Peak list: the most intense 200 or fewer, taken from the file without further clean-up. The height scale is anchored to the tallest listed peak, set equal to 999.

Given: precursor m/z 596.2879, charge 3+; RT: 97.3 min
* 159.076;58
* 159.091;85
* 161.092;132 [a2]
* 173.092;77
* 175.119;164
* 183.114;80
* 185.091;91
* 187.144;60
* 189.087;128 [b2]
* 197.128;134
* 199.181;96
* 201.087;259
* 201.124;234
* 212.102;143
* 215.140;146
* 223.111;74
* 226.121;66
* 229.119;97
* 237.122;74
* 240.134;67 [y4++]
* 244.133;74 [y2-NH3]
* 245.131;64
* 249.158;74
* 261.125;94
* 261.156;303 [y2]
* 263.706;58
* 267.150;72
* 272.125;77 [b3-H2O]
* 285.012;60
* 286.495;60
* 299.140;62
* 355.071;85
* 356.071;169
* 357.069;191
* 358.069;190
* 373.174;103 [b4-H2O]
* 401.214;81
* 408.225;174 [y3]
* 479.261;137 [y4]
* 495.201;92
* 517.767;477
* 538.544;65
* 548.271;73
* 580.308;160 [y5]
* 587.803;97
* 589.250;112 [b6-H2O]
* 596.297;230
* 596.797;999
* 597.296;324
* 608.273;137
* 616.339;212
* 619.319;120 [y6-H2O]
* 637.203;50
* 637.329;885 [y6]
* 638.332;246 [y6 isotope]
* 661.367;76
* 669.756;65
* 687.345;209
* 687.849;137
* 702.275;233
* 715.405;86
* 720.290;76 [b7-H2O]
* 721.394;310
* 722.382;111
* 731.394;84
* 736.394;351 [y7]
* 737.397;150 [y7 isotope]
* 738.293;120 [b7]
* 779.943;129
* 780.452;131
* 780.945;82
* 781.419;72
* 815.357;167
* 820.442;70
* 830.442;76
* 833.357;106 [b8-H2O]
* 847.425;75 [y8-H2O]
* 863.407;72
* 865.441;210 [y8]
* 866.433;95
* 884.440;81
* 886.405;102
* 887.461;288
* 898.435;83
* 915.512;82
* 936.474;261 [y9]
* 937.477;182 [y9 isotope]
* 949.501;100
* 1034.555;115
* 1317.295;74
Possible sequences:
  STTTTDMIAEVGTAFNK (99%)
Molecular formula: C75H123N19O29S | Theoretical neutral mass: 1785.8455 Da | Matched intensity: 32% | Cleavages seen: 10 of 16 | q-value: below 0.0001 | Protein match: ATP-dependent (S)-NAD(P)H-hydrate dehydratase (Naxd, A0A8C2M7B4) | Measured neutral mass: 1785.842 Da | Order taken from the database: S1-T2, T3-M7, N16-K17

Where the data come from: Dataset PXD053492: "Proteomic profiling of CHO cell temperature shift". Derived from Cricetulus griseus. Experimental condition: strain: CHO-K1 (monoclonal antibody producing); material: cells; medium: SFM-II; treatment: 37 °C (no shift). Digestion: trypsin. Mass spectrometer: Orbitrap Eclipse. Fragmentation method: HCD.